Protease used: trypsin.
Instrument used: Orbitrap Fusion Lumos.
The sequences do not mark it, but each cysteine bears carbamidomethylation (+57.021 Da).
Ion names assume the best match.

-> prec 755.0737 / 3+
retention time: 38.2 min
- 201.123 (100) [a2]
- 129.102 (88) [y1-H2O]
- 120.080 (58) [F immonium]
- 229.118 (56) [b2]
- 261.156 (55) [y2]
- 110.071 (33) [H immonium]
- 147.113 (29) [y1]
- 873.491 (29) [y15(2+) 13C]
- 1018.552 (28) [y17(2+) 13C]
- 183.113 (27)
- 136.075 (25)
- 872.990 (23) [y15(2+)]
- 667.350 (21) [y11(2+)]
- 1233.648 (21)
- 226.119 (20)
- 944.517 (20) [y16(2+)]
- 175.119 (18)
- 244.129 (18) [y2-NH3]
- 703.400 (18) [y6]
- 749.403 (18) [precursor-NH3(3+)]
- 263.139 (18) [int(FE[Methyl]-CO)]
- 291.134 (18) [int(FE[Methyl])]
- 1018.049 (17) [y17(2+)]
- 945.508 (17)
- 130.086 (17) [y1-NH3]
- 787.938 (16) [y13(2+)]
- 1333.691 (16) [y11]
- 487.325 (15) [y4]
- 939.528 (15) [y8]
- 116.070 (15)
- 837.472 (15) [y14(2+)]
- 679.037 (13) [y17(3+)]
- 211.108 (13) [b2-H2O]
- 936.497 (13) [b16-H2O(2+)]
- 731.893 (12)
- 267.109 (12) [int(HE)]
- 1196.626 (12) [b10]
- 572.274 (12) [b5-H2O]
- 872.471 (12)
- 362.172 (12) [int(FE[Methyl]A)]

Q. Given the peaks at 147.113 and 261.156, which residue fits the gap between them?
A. The gap equals 114.043 and corresponds to asparagine (N), which has a residue mass of 114.043.

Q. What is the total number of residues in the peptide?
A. Its length is 19 residues.

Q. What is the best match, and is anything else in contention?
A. EVFE[Methyl]AVLKHEQHVTDLINK (0.90)